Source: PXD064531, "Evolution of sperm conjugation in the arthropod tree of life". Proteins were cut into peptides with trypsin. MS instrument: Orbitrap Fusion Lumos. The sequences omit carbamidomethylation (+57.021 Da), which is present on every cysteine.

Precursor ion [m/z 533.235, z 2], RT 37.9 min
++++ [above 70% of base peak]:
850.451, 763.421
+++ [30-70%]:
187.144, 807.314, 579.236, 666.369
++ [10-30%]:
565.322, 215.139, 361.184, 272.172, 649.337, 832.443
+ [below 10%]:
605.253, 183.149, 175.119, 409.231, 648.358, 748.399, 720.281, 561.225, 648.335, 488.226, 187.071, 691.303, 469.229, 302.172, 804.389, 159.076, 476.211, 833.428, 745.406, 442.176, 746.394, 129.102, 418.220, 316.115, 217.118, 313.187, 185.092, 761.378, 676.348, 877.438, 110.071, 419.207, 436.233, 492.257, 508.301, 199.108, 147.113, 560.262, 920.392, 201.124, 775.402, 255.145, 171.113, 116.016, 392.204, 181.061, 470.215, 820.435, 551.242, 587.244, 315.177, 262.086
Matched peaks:
272.172 y2
175.119 y1
691.303 y5
804.389 y6
476.211 y7(2+)
560.262 y4
255.145 y2-NH3
262.086 b2
Possible identities: {"NM(ox)IMQCPR": "90%"}
Molecular formula: C41H72N14O13S3; Share of listed intensity explained: 7%; Bonds covered: 6 of 7; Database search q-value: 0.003; Protein: Uncharacterized protein (g.13671, A0A1B6GAG9); Neutral mass: 1064.455 Da; Residues whose order the peaks leave open: Q5-C6
Probably co-isolated: HPPSCPISDEDGER, charge 3, m/z 532.56; its peaks: y3 361.184, b4 419.207, b5 579.236, y5 605.253, y6 720.281, y7 807.314, y8 920.392